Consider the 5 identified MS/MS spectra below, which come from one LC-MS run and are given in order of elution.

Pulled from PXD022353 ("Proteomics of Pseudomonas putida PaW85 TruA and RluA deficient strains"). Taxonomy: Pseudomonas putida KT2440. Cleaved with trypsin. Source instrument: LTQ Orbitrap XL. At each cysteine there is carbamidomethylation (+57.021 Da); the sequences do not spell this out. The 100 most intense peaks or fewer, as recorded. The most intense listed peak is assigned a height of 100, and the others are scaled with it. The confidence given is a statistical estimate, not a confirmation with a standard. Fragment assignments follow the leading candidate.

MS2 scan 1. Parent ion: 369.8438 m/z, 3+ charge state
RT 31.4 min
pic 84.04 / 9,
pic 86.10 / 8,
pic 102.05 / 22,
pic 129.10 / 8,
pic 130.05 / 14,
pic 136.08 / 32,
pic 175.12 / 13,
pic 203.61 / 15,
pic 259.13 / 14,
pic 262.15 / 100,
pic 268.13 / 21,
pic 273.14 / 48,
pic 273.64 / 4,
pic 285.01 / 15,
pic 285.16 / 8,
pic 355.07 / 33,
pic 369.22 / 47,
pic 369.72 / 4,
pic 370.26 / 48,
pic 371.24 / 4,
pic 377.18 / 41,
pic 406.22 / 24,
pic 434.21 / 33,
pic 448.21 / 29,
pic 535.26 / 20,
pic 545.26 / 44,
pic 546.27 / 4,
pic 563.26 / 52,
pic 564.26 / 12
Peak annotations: 175.12 (y1 +R) | 262.15 (y2 +S) | 377.18 (y3 +D) | 448.21 (y4 +A) | 545.26 (y5 +P) | 273.14 (y5^2) | 434.21 (b4) | 563.26 (b5 +E) | 406.22 (a4) | 535.26 (a5) | 84.04 (imm E-18) | 102.05 (imm E) | 136.08 (imm Y) | 273.64 (y5^2 M+1) | 546.27 (y5 M+1) | 564.26 (b5 M+1)
Putative peptide: GRGYEPADSR, 99%
Modified residues: none; Mass error: -0.8 ppm; Bonds covered: 6 of 9; Residues whose order the peaks leave open: G1-Y4

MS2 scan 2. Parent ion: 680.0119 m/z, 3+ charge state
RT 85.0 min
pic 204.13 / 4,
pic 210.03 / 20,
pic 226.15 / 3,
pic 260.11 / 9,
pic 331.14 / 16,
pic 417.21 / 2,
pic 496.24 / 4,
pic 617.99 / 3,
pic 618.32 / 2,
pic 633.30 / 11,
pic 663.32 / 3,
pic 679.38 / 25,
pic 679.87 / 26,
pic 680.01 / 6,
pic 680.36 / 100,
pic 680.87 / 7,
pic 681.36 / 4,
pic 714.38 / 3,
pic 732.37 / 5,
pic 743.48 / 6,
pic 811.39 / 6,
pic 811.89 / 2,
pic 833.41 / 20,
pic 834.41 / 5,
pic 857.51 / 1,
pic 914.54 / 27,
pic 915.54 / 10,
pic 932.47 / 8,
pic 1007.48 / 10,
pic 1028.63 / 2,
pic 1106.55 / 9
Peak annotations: 204.13 (y2 +GK) | 496.24 (y4 +YE) | 633.30 (y5 +H) | 732.37 (y6 +V) | 833.41 (y7 +T) | 417.21 (y7^2) | 932.47 (y8 +V) | 617.99 (y17^3) | 1007.48 (b10) | 1106.55 (b11 +V) | 226.15 (int PK) | 618.32 (y17^3 M+1) | 834.41 (y7 M+1)
Putative peptide: ADGPQPKPTDVVTVHYEGK, 90%
Modified residues: none; Mass error: -1.4 ppm; Bonds covered: 8 of 18; Residues whose order the peaks leave open: A1-D2, G3-D10, Y16-E17, G18-K19

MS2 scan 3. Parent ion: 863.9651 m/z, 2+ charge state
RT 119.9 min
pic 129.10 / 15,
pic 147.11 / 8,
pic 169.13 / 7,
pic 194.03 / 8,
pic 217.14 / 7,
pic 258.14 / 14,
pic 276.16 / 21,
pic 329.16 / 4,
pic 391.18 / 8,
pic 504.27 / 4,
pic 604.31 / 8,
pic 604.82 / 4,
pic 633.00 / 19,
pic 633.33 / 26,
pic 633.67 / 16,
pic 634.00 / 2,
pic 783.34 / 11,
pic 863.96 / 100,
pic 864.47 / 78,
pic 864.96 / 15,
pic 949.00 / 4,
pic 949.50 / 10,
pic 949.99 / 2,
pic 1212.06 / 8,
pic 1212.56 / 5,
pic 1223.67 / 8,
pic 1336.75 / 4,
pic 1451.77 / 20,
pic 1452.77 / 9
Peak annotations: 147.11 (y1 +K) | 276.16 (y2 +E) | 391.18 (y3 +D) | 504.27 (y4 +I) | 1223.67 (b11) | 1336.75 (b12 +I) | 1451.77 (b13 +D) | 129.10 (y1-18) | 258.14 (y2-18) | 863.96 (precursor^2) | 864.47 (precursor^2 M+1) | 1452.77 (b13 M+1)
Putative peptide: LSAEVEDRPLIIDEK, 90%
Modified residues: none; Mass error: +0.4 ppm; Bonds covered: 4 of 14; Residues whose order the peaks leave open: L1-I11

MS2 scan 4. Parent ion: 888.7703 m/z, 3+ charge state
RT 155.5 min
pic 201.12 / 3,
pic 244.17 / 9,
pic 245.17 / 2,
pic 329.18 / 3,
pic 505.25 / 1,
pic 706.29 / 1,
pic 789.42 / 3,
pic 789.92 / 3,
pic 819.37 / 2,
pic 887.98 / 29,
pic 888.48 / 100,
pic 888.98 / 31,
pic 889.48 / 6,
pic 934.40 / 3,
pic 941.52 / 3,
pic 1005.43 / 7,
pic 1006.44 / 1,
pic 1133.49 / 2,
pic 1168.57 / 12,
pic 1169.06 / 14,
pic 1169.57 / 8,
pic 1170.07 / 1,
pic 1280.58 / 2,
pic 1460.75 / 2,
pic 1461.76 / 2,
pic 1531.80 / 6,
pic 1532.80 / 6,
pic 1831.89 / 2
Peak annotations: 706.29 (y6) | 819.37 (y7 +L) | 934.40 (y8 +D) | 1005.43 (y9 +A) | 1133.49 (y10 +Q) | 1280.58 (y11 +F) | 1831.89 (y16) | 1168.57 (y21^2) | 201.12 (b2 +SI) | 329.18 (b3 +Q) | 1531.80 (b14) | 505.25 (int PQAAH) | 1006.44 (y9 M+1) | 1169.06 (y21^2 M+1) | 1169.57 (y21^2 M+2) | 1170.07 (y21^2 M+3) | 1532.80 (b14 M+1)
Putative peptide: SIQPQAAHPNIVQFQADLCQAGDR, 90%
Modified residues: only the fixed ones; Mass error: +0.6 ppm; Bonds covered: 9 of 23; Residues whose order the peaks leave open: S1-I2, P4-H8, P9-Q13, C19-R24

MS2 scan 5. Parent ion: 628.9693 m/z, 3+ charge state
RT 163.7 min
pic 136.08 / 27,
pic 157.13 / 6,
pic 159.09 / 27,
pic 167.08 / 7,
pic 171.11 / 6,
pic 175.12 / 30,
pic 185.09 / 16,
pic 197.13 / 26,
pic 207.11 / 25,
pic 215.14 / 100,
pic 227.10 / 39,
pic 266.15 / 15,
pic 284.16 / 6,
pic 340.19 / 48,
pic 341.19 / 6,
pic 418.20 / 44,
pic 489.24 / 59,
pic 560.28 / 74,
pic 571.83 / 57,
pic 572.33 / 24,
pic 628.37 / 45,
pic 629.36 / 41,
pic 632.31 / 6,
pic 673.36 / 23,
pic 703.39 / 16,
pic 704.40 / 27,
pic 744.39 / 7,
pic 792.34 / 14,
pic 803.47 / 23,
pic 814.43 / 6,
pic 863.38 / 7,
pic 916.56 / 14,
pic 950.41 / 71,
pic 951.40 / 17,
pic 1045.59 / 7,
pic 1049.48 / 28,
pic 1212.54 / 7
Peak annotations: 632.31 (y6) | 792.34 (y7 +C) | 863.38 (y8 +A) | 950.41 (y9 +S) | 1049.48 (y10 +V) | 1212.54 (y11 +Y) | 340.19 (b3 +ELP) | 673.36 (b6 +SVF) | 215.14 (a2) | 136.08 (imm Y) | 341.19 (b3 M+1)
Putative peptide: ELPSVFYVSACSGHGFK, 90%
Modified residues: only the fixed ones; Mass error: -0.8 ppm; Bonds covered: 7 of 16; Residues whose order the peaks leave open: E1-P3, S4-F6, S12-K17